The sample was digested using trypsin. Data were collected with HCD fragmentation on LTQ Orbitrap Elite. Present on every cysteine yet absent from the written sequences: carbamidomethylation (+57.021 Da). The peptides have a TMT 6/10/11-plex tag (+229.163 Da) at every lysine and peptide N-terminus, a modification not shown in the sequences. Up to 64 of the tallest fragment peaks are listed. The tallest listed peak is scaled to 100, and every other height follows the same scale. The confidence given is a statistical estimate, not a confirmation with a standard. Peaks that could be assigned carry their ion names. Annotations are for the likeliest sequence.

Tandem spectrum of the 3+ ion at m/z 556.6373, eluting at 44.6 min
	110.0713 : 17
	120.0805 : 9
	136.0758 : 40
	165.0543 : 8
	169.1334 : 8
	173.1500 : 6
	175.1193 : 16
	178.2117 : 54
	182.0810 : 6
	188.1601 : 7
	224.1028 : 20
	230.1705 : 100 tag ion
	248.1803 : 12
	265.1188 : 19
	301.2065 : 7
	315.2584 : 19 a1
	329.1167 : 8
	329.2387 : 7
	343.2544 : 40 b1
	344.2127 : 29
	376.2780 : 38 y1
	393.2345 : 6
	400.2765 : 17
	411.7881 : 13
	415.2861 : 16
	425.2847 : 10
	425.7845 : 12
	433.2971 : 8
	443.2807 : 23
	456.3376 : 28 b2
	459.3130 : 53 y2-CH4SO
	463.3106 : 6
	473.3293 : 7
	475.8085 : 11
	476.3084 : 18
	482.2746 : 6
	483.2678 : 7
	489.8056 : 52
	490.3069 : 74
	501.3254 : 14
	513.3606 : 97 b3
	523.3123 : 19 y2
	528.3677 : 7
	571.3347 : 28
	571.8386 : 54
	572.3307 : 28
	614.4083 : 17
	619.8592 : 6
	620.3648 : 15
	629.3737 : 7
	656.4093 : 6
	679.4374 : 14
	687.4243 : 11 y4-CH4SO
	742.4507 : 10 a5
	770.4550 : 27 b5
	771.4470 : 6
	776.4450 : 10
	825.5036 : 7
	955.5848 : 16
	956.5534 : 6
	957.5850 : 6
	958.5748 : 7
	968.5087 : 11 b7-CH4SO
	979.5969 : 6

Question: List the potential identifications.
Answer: LLGPCM[Oxidation]DIM[Oxidation]K (0.99)

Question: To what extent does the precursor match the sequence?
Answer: The mass error is +2.3 ppm, as the calculated m/z is 556.6360.

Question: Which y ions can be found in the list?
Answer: y1 and y2.

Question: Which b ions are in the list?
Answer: b1, b2, b3 and b5.

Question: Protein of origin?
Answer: cAMP-dependent protein kinase type II-alpha regulatory subunit (Prkar2a, P12367), residues 367 to 376.